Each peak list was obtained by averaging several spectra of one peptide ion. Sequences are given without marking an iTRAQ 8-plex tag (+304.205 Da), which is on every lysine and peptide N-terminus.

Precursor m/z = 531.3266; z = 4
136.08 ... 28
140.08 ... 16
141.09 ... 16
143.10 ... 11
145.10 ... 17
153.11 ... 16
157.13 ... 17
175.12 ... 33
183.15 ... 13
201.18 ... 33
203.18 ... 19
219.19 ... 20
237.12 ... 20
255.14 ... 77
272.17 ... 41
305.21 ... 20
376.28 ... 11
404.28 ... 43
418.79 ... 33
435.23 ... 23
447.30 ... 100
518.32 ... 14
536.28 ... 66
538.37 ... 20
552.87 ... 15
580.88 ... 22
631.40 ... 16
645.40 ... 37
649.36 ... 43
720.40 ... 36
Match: VKGPLGELALTYPR
Confidence in the match: confident
Molecular formula: C84[13C]14H164N24[15N]2O25 | Calculated mass: 2121.2771 Da | Matched intensity: 70% | Backbone bonds with an ion: 11 of 13 | Protein match: Large ribosomal subunit protein uL6c (RPL6, O23049) | Taxon: Arabidopsis thaliana
Peak annotations: y1 = 175.12; y2 = 272.17; y3 = 435.23; y4 = 536.28; y5 = 649.36; y6 = 720.40; b1 = 404.28; b2^2 = 418.79; b3^2 = 447.30; b6^2 = 580.88; b7^2 = 645.40; y2-17 = 255.14; a1 = 376.28; immonium Y = 136.08; cleaved tag = 305.21

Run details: Sampled organism(s): Arabidopsis thaliana. The data were collected using HCD fragmentation.